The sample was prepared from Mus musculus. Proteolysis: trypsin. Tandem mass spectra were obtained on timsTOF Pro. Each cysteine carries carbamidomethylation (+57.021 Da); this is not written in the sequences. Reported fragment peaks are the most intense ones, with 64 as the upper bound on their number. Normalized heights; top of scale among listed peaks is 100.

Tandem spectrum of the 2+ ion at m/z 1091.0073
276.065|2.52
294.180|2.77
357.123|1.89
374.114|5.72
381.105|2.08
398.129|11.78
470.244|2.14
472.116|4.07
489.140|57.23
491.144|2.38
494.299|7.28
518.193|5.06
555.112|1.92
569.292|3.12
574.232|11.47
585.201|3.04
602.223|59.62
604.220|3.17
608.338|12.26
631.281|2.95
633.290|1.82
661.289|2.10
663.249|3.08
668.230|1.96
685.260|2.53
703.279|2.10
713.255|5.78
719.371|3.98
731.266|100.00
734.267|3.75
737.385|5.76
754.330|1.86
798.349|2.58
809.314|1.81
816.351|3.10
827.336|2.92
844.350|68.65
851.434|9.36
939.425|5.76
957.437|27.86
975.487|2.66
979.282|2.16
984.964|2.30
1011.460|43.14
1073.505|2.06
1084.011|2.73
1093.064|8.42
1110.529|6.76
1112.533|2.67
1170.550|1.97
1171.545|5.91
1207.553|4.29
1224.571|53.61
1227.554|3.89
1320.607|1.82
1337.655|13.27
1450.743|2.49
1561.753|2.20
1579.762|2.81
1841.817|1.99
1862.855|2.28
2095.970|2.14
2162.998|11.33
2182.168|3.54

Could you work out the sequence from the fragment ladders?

The precursor ion (m/z 1091.0073, charge 2+) has a neutral mass of 2180.000 Da.

The y ladder begins at 19.018 (water plus a proton) and is read from the C-terminus:
y2 294.180: +275.162 = a gap that fits F + K (order open)
y4 494.299: +200.119 = a gap that fits L/I + S, or T + V (order open)
y5 608.338: +114.039 = N
y6 737.385: +129.047 = E
y7 851.434: +114.049 = N
y8 1011.460: +160.026 = C(+57.02)
y9 1110.529: +99.069 = V
y10 1224.571: +114.042 = N
y11 1337.655: +113.084 = L/I
y12 1450.743: +113.088 = L/I
y ion 2095.970: +645.227 = unidentified residues
Going from the last y ion to the whole peptide (MH+): 85.04 = G with the terminal +27.99

We read the b series from the N-terminus, starting from a proton (1.007):
b ion 374.114: +373.107 = unidentified residues
b ion 489.140: +115.026 = D
b ion 602.223: +113.083 = L/I
b ion 731.266: +129.043 = E
b ion 844.350: +113.084 = L/I
b ion 957.437: +113.087 = L/I
b ion 1170.550: +213.113 = a gap that fits G + R, or N + V (order open)

Between the cleavages of b 374.114 and y 2095.970, by the precursor mass: 288.07 = a gap that fits C(+57.02) + Q (order open)

These steps get as far as [Formyl]-G{288.07}DLELLNVCNEN{200.119}{275.162}, leaving the gaps open. Leu and Ile weigh the same, so both are written L.

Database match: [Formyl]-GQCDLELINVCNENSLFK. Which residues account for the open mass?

QC[Carbamidomethyl] weighs 288.089, for the gap of 288.07.
SL weighs 200.116, for the gap of 200.119.
FK weighs 275.163, for the gap of 275.162.
The whole peptide comes to 2179.988 Da, against 2180.000 measured.

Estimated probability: 90%
Interpreted peaks:
- b6, 731.27
- b7, 844.35
- b5, 602.22
- b4, 489.14
- y10, 1224.57
- y8, 1011.46
- b8, 957.44
- y11, 1337.66
- y5, 608.34
- a5, 574.23
- y7, 851.43
- y4, 494.30
- y9, 1110.53
- b6-H2O, 713.26
- y6, 737.39
- b8-H2O, 939.43
- b3, 374.11
- CDLE internal, 518.19
- y10-NH3, 1207.55
- b4-NH3, 472.12
- y6-H2O, 719.37
- b5-NH3, 585.20
- b7-NH3, 827.34
- y13, 1579.76
- y2, 294.18
- CD internal, 276.07
- y12, 1450.74
- y13-H2O, 1561.75
- y17, 2095.97
- b10, 1170.55